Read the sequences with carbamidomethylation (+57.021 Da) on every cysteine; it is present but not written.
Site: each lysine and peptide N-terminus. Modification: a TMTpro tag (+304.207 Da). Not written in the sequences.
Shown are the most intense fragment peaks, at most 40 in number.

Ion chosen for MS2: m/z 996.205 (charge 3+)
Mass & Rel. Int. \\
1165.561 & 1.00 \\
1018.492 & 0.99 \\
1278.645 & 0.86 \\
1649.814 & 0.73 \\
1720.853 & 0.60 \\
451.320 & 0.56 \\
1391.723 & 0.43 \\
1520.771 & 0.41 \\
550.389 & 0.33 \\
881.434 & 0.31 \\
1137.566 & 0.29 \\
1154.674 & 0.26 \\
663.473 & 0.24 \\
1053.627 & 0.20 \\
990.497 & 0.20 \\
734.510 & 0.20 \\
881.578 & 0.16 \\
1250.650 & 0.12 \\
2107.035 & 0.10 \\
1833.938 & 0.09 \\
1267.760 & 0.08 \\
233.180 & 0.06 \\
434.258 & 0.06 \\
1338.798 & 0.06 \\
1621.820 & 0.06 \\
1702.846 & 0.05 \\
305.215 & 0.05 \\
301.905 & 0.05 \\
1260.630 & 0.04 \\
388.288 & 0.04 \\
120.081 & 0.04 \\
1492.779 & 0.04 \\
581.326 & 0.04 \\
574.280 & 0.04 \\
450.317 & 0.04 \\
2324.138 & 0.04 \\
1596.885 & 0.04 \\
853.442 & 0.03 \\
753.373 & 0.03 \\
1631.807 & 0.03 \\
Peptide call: EFNGQHFILEEAITGDFALVK (confidence 90%)
Modifications: only the fixed ones
Elemental formula: C126[13C]14H214N28[15N]4O39
Calculated mass: 2985.6097 Da
Explained intensity: 28%
Observed mass: 2985.593 Da
Identified fragments: 451.320 y1 +K, 550.389 y2 +V, 663.473 y3 +L, 734.510 y4 +A, 881.578 y5 +F, 1053.627 y7 +GD, 1154.674 y8 +T, 1267.760 y9 +I, 1338.798 y10 +A, 1596.885 y12 +EE, 434.258 b1 +E, 581.326 b2 +F, 2324.138 b18, 574.280 b7-NH3 2+, 1260.630 b8-NH3, 1631.807 b11-NH3, 1702.846 b12-NH3, 120.081 imm(F), 305.215 tag ion

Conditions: The sample: organism: Homo sapiens; strain: H1299; material: cells. The digesting enzyme was trypsin. The peptides were measured on Q Exactive HF-X.